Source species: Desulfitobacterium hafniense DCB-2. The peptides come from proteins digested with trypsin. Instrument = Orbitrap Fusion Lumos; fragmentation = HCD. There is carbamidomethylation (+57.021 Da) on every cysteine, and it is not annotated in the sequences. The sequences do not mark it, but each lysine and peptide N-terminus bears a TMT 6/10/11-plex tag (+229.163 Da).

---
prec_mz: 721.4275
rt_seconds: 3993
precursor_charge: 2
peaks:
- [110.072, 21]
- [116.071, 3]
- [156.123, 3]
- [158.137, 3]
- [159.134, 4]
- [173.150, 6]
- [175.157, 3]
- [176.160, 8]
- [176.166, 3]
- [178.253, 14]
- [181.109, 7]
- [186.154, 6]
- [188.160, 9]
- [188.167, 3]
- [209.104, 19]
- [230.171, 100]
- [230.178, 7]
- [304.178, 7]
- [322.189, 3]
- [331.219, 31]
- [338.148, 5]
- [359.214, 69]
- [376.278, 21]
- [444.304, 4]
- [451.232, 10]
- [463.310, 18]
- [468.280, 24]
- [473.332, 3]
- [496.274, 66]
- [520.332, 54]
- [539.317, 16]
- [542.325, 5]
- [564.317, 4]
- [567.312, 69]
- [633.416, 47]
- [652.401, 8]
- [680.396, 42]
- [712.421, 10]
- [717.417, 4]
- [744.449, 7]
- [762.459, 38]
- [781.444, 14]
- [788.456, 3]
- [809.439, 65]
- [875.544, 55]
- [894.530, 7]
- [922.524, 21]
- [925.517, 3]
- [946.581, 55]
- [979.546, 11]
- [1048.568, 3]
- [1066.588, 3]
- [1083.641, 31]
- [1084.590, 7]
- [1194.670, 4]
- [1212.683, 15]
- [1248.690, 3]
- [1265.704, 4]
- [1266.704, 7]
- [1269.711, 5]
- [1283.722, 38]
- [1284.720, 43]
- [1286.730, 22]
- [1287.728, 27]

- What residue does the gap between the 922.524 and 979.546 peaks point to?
  Gap 57.022: glycine (G), residue mass 57.021.

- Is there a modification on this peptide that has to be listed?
  No reportable modification.

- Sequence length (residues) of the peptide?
  It contains 9 residues.

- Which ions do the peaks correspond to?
  y1 376.278
y2 463.310
y3 520.332
y4 633.416
y5 762.459
y6 875.544
y7 946.581
y8 1083.641
y8^2 542.325
b1 359.214
b2 496.274
b3 567.312
b4 680.396
b5 809.439
b6 922.524
b7 979.546
b8 1066.588
y5-H2O 744.449
b8-H2O 1048.568
a1 331.219
a2 468.280
a3 539.317
a4 652.401
a5 781.444
a6 894.530
parent-H2O^2 712.421
int. HA-CO 181.109
int. HA 209.104
int. HAL 322.189
int. HALE 451.232
immonium H 110.072
intact tag 230.171

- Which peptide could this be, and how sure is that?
  EHALELGSK
Certainty: 0.99

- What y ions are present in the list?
  y1, y2, y3, y4, y5, y6, y7 and y8.

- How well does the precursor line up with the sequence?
  The computed m/z is 721.4244; the error is therefore +4.3 ppm.

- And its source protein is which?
  2-isopropylmalate synthase (leuA, Q24PE3), residues 501 to 509.

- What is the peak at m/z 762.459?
  Ion y5 is the peak at m/z 762.459: the last 5 residues (ELGSK), charge 1+.